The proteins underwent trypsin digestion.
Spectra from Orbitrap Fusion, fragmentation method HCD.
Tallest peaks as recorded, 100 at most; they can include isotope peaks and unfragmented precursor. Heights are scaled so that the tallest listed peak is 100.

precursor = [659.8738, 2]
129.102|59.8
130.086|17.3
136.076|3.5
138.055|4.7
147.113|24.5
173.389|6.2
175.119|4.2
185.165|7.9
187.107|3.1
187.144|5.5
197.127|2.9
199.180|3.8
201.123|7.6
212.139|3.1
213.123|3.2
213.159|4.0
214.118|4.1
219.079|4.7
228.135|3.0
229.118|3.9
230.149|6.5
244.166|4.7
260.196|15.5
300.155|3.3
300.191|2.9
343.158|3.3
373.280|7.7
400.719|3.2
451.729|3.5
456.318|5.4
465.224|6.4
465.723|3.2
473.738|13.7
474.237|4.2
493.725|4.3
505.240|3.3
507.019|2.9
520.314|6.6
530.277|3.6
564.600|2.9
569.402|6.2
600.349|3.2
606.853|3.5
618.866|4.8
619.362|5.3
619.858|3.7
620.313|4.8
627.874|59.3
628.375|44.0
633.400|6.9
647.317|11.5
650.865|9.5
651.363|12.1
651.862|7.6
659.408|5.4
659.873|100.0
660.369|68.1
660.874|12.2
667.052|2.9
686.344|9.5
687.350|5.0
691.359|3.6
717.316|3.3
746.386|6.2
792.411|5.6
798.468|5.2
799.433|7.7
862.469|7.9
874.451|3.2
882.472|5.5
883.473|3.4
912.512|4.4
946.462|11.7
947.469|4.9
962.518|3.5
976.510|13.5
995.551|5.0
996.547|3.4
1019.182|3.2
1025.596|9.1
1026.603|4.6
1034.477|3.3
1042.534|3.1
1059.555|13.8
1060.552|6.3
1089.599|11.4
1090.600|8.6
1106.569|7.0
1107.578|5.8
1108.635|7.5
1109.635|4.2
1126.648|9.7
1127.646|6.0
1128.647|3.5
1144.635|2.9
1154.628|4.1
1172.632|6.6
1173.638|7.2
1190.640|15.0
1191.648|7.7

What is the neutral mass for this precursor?
Mass (neutral) 1317.733 Da, computed as (m/z − 1.00728) × 2.

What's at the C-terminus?
Lysine, written K.

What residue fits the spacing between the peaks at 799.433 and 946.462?
Gap 147.029: methionine (M) with oxidation, residue mass 147.035.

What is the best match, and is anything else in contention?
KTLNNDIM[Oxidation]LIK
P(correct): 99%
Runners-up: none in contention

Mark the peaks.
129.102 y1-18, 130.086 y1-17, 147.113 y1, 212.139 b2-18, 213.123 b2-17, 230.149 b2, 260.196 y2, 343.158 internal-NDI, 373.280 y3, 456.318 y4-64, 465.224 b8-17^2, 465.723 b8-17^2+i, 473.738 b8^2, 474.237 b8^2+i, 520.314 y4, 530.277 b9^2, 569.402 y5-64, 627.874 p-64^2, 628.375 p-64^2+i, 633.400 y5, 650.865 p-18^2, 651.363 p-17^2, 651.862 p-17^2+i, 659.873 p^2, 660.369 p^2+i, 660.874 p^2+2i, 686.344 b6, 687.350 b6+i, 798.468 y7-64, 799.433 b7, 862.469 y7, 882.472 b8-64, 883.473 b8-64+i, 912.512 y8-64, 946.462 b8, 947.469 b8+i, 976.510 y8, 995.551 b9-64, 996.547 b9-64+i, 1025.596 y9-64, 1026.603 y9-64+i, 1042.534 b9-17, 1059.555 b9, 1060.552 b9+i, 1089.599 y9, 1090.600 y9+i, 1108.635 b10-64, 1109.635 b10-64+i, 1126.648 y10-64, 1127.646 y10-64+i, 1128.647 y10-64+2i, 1144.635 a10, 1154.628 b10-18, 1172.632 b10, 1173.638 b10+i, 1190.640 y10, 1191.648 y10+i

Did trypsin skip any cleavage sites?
n = 1; after K1.

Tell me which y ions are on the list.
y1, y2, y3, y4, y5, y7, y8, y9 and y10.

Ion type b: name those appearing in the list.
b2, b6, b7, b8, b9 and b10.

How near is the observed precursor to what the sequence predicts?
With a calculated m/z of 659.8736, the error comes to +0.3 ppm.